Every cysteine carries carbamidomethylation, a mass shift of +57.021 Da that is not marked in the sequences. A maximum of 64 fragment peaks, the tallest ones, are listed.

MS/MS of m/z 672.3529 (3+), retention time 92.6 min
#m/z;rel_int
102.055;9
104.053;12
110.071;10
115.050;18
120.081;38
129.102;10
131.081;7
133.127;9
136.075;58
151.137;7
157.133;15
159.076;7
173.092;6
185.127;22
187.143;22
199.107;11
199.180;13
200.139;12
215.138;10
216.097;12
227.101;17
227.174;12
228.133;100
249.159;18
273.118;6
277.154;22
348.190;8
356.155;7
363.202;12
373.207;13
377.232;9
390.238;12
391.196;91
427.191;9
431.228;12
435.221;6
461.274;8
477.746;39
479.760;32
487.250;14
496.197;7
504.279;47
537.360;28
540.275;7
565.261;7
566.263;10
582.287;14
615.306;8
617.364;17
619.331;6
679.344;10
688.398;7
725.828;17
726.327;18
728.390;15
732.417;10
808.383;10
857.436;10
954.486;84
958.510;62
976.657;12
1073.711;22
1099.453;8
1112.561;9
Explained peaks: 102.055: immonium E; 115.050: b1; 129.102: y1-H2O; 131.081: int(GT-CO); 136.075: immonium Y; 157.133: int(IA-CO); 159.076: int(GT); 173.092: int(AT); 185.127: int(IA); 199.107: int(TP); 199.180: int(LI-CO); 200.139: a2; 216.097: int(TN); 227.101: int(PE); 227.174: int(LI); 228.133: b2; 249.159: int(LY-CO); 273.118: int(TNG); 277.154: int(LY); 363.202: a3; 373.207: y3; 390.238: int(LYL); 391.196: b3; 461.274: int(YLIA); 477.746: y8++; 487.250: y4; 504.279: b4; 582.287: int(PELQN); 615.306: y5; 617.364: b5; 688.398: b6; 728.390: y6; 857.436: y7; 954.486: y8; 1112.561: y10
Call: [Carbamyl]-ALYLIATNGTPELQNPEK (99%)
Mass error: -0.1 ppm; Bonds covered: 13 of 17

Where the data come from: The sample was sourced from Homo sapiens. The protease used was trypsin. Peptide fragmentation: HCD.